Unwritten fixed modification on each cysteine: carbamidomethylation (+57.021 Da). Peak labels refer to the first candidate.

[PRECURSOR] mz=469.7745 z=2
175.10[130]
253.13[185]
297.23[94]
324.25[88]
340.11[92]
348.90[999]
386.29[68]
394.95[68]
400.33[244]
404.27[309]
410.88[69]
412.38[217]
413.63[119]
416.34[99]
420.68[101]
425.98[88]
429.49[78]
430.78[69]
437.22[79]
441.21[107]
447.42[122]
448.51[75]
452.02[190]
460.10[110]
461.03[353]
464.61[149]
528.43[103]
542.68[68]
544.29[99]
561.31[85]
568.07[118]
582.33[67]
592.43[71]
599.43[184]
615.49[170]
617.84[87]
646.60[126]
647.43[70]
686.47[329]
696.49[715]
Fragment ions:
ion	m/z
y1+	175.10
b3+	340.11
y6++	348.90
y3+	400.33
y7-H2O++	404.27
p-H2O++	461.03
y4+	528.43
y5-NH3+	582.33
y5+	599.43
y6+	696.49
Top candidate: (ac)-AEPAKPKR
Assignment confidence: confident, 99%
Calculated monoisotopic mass: 937.5345 Da; Matched intensity: 48%; Protein: GDP-L-fucose synthase (GFUS, A0ABM5GD05)

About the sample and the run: The sample is from Pogona vitticeps. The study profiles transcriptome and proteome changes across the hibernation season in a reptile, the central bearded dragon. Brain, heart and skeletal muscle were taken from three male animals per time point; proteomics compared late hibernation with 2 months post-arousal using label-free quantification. The proteins underwent trypsin digestion. Acquisition was done on Orbitrap Fusion Lumos. Fragment tolerance: 0.5 m/z.